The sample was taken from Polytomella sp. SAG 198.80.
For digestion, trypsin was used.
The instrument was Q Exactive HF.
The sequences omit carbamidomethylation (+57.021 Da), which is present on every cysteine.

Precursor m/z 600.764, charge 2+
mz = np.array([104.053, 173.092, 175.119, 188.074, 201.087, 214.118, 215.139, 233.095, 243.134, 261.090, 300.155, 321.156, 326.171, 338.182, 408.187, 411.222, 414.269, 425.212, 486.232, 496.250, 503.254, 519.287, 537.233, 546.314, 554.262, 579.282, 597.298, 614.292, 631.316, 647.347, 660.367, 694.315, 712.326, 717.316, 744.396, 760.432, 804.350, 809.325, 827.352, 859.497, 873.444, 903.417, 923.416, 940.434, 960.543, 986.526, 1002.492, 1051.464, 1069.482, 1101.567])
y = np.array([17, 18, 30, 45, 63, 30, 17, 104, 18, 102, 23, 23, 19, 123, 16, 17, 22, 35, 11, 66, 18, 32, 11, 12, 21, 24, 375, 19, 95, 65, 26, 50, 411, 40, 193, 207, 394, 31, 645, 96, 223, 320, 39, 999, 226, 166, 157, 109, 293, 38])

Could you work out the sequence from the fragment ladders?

Given a precursor m/z of 600.764 and a charge of 2+, the neutral mass equals 1199.513 Da.

y series read C-terminus first; origin at water plus a proton (19.018):
y1 175.119: +156.101 = R
y2 338.182: +163.063 = Y
y3 425.212: +87.030 = S
y4 496.250: +71.038 = A
y5 597.298: +101.048 = T
y6 712.326: +115.028 = D
y7 827.352: +115.026 = D
y8 940.434: +113.082 = L/I
y9 1069.482: +129.048 = E
Last y -> MH+ (whole peptide): 131.04 = M

The peptide assignment is MELDDTASYR, for which the calculated mass is 1199.513 Da. Note that the steps do not separate L from I.

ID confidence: almost certain
Peaks accounted for:
  940.434 y8
  827.352 y7
  712.326 y6
  597.298 y5
  1069.482 y9
  338.182 y2
  1051.464 y9-H2O
  233.095 a2
  261.090 b2
  496.250 y4
  694.315 y6-H2O
  923.416 y8-NH3
  425.212 y3
  175.119 y1
  579.282 y5-H2O
  321.156 y2-NH3
  173.092 int. TA
  243.134 int. EL
  104.053 M immonium
  215.139 int. EL-CO
  408.187 y3-NH3